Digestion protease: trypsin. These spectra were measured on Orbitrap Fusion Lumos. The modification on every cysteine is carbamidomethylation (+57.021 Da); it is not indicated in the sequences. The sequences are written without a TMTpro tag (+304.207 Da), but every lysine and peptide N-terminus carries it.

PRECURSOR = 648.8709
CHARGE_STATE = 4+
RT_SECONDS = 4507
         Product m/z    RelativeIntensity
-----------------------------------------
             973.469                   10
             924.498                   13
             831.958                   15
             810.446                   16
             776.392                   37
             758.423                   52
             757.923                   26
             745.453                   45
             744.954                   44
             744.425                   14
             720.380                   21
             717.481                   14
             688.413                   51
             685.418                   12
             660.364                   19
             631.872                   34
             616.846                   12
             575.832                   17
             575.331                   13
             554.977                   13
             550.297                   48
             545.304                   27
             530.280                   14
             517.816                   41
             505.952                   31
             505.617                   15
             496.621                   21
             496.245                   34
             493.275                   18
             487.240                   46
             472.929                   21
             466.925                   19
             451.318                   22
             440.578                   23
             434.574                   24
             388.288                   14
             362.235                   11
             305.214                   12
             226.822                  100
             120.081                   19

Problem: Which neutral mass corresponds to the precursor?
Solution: Evaluating 4 × (m/z − 1.00728) gives 2591.454 Da.

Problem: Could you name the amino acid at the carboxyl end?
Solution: R, that is, arginine.

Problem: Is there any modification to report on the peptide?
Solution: No, there is none to report.

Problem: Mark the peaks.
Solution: 305.214 cleaved tag | 362.235 b(1) | 493.275 b(2) | 517.816 y(7)++ | 545.304 y(5) | 550.297 b(3) | 575.331 y(8)++ | 575.832 y(8)++ 13C | 631.872 y(9)++ | 688.413 y(10)++ | 744.954 y(11)++ | 745.453 y(11)++ 13C | 776.392 b(5) | 973.469 b(7)-H2O

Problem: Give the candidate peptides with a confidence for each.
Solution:
1. GMGPENTLILIDGKPVSSR (confidence 99%)

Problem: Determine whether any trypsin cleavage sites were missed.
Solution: Count: 0.